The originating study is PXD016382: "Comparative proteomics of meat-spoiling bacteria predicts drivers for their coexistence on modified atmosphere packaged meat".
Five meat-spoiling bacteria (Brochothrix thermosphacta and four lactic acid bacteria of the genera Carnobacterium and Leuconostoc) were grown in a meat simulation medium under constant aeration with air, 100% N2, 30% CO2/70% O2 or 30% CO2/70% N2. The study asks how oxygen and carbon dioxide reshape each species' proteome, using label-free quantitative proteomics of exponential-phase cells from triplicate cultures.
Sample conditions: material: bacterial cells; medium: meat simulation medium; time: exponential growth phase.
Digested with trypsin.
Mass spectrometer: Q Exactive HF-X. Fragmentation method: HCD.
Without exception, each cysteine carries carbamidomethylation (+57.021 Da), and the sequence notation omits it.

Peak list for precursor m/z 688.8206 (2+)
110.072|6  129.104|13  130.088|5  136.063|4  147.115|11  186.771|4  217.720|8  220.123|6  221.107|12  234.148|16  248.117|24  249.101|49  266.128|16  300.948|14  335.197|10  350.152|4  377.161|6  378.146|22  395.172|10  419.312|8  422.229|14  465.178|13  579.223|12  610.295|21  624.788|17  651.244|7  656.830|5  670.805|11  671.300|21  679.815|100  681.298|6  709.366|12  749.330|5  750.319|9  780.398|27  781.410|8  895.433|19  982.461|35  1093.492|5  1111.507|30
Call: QHESN[Deamidated]AVGMSTSK, confident, 98%
Modified residues: deamidation on N5 | Monoisotopic mass: 1375.6038 Da | Matched intensity: 82% | Precursor neutral mass: 1375.627 Da
Fragment assignments: y1 at 147.115, y2 at 234.148, y3 at 335.197, y4 at 422.229, y6 at 610.295, y7 at 709.366, y8 at 780.398, y9 at 895.433, y10 at 982.461, y11 at 1111.507, y12++ at 624.788, b2 at 266.128, b3 at 395.172, y1-H2O at 129.104, y1-NH3 at 130.088, y11-H2O at 1093.492, b2-H2O at 248.117, b2-NH3 at 249.101, b3-H2O at 377.161, b3-NH3 at 378.146, b4-NH3 at 465.178, b5-H2O at 579.223, b6-NH3 at 651.244, b7-H2O at 749.330, b7-NH3 at 750.319, precursor-H2O++ at 679.815, imm H at 110.072